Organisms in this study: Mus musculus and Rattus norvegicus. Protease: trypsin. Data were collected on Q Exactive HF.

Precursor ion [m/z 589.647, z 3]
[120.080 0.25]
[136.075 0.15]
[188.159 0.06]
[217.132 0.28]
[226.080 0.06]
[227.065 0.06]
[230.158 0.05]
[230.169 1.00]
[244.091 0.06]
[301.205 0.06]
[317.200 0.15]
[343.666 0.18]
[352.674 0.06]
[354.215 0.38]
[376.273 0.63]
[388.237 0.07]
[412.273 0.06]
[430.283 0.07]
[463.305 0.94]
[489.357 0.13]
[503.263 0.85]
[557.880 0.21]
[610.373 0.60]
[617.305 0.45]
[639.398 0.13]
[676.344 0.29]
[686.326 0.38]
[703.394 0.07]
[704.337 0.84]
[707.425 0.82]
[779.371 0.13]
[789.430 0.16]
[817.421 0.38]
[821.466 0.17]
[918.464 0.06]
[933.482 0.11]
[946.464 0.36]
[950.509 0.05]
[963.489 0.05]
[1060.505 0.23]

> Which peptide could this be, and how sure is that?
- (tmt)-SADNSLENPFSK(tmt) [secure, 99%]

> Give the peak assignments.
[(120.080, "F immonium"), (226.080, "internal-EN-H2O"), (230.169, "tag ion"), (244.091, "internal-EN"), (317.200, "b1"), (354.215, "y4^2"), (376.273, "y1"), (388.237, "b2"), (463.305, "y2"), (503.263, "b3"), (610.373, "y3"), (617.305, "b4"), (676.344, "a5"), (686.326, "b5-H2O"), (704.337, "b5"), (707.425, "y4"), (789.430, "a6"), (817.421, "b6"), (821.466, "y5"), (918.464, "a7"), (933.482, "y6-NH3"), (946.464, "b7"), (950.509, "y6"), (1060.505, "b8")]